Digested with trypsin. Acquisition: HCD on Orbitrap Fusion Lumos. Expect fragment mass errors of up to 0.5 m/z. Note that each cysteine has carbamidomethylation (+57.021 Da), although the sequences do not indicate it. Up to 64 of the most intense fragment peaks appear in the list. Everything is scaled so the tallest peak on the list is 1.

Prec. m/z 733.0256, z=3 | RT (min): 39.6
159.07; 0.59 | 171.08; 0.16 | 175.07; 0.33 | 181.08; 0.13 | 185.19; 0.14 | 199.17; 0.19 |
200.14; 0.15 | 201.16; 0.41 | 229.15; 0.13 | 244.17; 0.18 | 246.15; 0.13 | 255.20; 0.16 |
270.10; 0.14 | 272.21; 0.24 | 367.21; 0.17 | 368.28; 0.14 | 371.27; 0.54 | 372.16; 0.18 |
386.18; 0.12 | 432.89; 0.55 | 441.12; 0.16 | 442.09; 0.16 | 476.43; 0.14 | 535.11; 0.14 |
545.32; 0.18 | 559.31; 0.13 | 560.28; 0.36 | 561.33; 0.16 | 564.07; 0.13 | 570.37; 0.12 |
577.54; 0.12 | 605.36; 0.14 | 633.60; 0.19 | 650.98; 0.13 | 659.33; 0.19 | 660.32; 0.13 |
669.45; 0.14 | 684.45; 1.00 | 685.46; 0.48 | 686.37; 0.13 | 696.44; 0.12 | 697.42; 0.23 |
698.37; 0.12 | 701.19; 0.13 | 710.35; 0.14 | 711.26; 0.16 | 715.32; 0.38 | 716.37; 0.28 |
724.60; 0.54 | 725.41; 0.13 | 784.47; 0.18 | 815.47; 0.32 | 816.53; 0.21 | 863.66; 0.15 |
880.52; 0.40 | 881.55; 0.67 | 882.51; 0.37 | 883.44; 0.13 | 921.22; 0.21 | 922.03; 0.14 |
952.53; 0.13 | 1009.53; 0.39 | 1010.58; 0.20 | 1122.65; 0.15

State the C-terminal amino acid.
Arginine, R.

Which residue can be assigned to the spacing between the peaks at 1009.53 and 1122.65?
Gap of 113.12 observed, consistent with residue mass 113.08 for leucine or isoleucine (L/I).

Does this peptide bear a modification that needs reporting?
Negative.

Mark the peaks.
y1: 175.07
a2: 201.16
b2: 229.15
y2-NH3: 255.20
y2: 272.21
y3: 371.27
y3 isotope: 372.16
y5-NH3: 570.37
y6: 684.45
y6 isotope: 685.46
y7: 815.47
y7 isotope: 816.53
y17 2+: 863.66
y18 2+: 921.22
y8: 952.53
y9: 1009.53
y9 isotope: 1010.58
y10: 1122.65

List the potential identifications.
DLKDGATSTGEIGHMPTDVPR
Assignment confidence: 0.99